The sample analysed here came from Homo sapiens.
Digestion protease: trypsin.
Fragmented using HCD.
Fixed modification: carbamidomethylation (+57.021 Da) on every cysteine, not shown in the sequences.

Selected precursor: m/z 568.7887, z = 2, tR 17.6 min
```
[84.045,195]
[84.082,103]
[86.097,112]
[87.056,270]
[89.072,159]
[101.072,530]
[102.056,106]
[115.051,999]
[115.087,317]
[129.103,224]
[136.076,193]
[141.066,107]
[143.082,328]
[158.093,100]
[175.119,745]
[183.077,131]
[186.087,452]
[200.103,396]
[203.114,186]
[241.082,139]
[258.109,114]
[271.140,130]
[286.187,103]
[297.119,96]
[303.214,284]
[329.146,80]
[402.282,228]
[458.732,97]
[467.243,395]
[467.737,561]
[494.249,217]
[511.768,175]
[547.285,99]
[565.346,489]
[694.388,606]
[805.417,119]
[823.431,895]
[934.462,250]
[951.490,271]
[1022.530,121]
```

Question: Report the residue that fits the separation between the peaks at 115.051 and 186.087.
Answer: The step is 71.036; alanine (A) has residue mass 71.037 and matches it.

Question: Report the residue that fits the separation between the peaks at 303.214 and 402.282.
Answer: Observed 99.068, residue mass 99.068, matched to valine (V).

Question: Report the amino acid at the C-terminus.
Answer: Arginine, i.e. R.

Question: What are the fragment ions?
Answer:
84.045 → E-H2O immonium
84.082 → K-NH3 immonium
87.056 → a1
101.072 → Q immonium
102.056 → E immonium
115.051 → b1
136.076 → Y immonium
158.093 → a2
175.119 → y1
186.087 → b2
200.103 → internal-AQ
258.109 → internal-QE
286.187 → y2-NH3
297.119 → b3-NH3
303.214 → y2
329.146 → internal-AQE
402.282 → y3
467.243 → y7-H2O++
467.737 → y7-NH3++
511.768 → y8++
565.346 → y4
694.388 → y5
805.417 → y6-H2O
823.431 → y6
934.462 → y7-NH3
951.490 → y7
1022.530 → y8

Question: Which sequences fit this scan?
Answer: [+43.0058]-AAQEEYVKR (99%)

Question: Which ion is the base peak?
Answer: m/z 115.051, ion b1, the first residue (A), charge 1+.

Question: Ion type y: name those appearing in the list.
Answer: y1, y2, y3, y4, y5, y6, y7 and y8.

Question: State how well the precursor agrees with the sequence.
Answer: The m/z should be 568.7884 in theory, so the error is +0.6 ppm.